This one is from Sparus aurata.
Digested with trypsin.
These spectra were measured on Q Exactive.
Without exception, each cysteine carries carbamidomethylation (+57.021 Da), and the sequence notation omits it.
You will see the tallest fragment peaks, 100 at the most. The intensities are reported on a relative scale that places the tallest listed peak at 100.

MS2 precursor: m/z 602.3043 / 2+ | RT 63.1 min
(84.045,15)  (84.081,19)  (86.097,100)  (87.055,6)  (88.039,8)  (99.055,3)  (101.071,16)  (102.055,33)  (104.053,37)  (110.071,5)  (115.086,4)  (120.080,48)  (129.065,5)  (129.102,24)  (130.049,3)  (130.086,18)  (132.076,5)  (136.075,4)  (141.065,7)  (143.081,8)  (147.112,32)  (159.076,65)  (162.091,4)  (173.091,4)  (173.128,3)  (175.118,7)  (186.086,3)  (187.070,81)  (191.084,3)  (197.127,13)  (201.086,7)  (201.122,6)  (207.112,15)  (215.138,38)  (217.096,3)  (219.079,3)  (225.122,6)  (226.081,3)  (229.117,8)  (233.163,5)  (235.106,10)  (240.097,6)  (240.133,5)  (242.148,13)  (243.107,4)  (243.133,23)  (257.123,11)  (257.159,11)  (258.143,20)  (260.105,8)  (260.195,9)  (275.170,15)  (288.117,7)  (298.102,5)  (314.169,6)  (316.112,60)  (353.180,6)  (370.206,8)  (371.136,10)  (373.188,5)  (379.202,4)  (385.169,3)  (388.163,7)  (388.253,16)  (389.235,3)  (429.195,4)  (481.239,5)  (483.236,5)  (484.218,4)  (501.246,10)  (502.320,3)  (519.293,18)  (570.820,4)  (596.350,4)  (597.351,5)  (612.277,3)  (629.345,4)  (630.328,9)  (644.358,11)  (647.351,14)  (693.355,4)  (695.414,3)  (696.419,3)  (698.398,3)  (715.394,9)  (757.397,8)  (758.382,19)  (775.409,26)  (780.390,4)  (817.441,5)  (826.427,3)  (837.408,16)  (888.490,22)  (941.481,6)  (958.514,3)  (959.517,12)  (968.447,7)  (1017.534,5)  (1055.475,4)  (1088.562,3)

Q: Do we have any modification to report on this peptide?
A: Negative.

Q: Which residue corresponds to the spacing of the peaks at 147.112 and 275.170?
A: Measured gap 128.058 versus residue mass 128.059: a match to glutamine (Q).

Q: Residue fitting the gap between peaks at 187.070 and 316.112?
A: The residue mass of glutamate (E) is 129.043, which matches the gap of 129.042.

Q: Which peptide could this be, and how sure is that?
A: DAEIQQMIQK
Certainty: 99%

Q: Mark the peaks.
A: {"147.112": "y1+", "275.170": "y2+", "388.253": "y3+", "519.293": "y4+", "647.351": "y5+", "775.409": "y6+", "888.490": "y7+", "1017.534": "y8+", "1088.562": "y9+", "187.070": "b2+", "316.112": "b3+", "429.195": "b4+", "129.102": "y1-H2O+", "130.086": "y1-NH3+", "257.159": "y2-H2O+", "258.143": "y2-NH3+", "630.328": "y5-NH3+", "758.382": "y6-NH3+", "298.102": "b3-H2O+", "88.039": "a1+", "159.076": "a2+", "288.117": "a3+", "173.091": "int. AE-CO", "201.086": "int. AE", "242.148": "int. IQ", "257.123": "int. QQ", "260.105": "int. QM", "370.206": "int. IQQ", "373.188": "int. QMI", "388.163": "int. QQM", "501.246": "int. IQQM", "84.045": "immonium E-H2O", "84.081": "immonium K-NH3", "86.097": "immonium L/I", "101.071": "immonium Q", "102.055": "immonium E", "104.053": "immonium M"}
Probably mixed in: LEAANAELELK [z=2] - b2+ 243.133, y2+ 260.195, b3+ 314.169, y3+ 389.235, y4+ 502.320, y9+ 958.514